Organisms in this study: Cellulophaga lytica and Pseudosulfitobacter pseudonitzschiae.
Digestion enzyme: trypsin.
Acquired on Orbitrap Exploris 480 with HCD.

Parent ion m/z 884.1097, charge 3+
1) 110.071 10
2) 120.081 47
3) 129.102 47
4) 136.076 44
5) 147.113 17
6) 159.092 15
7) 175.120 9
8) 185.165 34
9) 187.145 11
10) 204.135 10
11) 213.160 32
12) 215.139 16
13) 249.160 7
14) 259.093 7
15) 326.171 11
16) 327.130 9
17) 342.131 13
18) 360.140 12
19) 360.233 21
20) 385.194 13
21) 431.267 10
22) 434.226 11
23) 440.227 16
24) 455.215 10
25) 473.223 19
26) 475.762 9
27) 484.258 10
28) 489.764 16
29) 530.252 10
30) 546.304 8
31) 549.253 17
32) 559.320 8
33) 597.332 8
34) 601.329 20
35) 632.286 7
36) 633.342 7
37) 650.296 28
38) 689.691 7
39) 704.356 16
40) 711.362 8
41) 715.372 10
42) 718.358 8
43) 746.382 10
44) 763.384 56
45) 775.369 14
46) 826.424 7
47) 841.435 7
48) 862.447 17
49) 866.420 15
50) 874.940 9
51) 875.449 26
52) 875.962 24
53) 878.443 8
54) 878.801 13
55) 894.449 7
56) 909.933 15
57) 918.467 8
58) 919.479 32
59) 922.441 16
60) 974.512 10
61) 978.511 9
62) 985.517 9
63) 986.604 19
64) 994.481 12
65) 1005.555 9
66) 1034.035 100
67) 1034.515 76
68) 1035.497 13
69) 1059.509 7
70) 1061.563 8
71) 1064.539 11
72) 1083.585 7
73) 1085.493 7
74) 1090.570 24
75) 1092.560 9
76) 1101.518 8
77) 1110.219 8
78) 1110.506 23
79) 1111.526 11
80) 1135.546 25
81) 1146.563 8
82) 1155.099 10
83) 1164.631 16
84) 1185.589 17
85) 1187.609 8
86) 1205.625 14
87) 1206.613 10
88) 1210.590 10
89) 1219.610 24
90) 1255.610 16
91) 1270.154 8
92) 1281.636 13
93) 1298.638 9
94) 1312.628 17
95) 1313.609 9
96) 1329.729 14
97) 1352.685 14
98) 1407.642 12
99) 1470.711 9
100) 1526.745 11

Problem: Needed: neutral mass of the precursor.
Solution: It comes to 2649.307 Da, via (m/z − 1.00728) × 3.

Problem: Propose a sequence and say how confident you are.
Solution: VLFAPEKEFSGFYTDGVLTDTEGK
Reliability: 0.90

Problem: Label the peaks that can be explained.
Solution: imm(F) 120.081, y1-H2O 129.102, imm(Y) 136.076, y1 147.113, a2 185.165, y2 204.135, b2 213.160, b3 360.233, b4 431.267, y4 434.226, y5 549.253, y6-H2O 632.286, y6 650.296, y7 763.384, y8 862.447, b15++ 866.420, precursor-NH3+++ 878.443, y9 919.479, y10 1034.515, b9 1061.563, y20-H2O++ 1101.518, y20++ 1110.506, y11 1135.546, b11-H2O 1187.609, b11 1205.625, y22-H2O++ 1210.590, b12 1352.685

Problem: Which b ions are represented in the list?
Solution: b2, b3, b4, b9, b11, b12 and b15.

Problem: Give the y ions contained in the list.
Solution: y1, y2, y4, y5, y6, y7, y8, y9, y10, y11 and y20.

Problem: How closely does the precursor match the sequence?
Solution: Referenced to the computed m/z of 884.1023, the error is +8.4 ppm.

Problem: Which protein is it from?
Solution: Conserved protein, with weak BamHI domain (Celly_2096, F0REE2, Cellulophaga lytica), residues 1364 to 1387.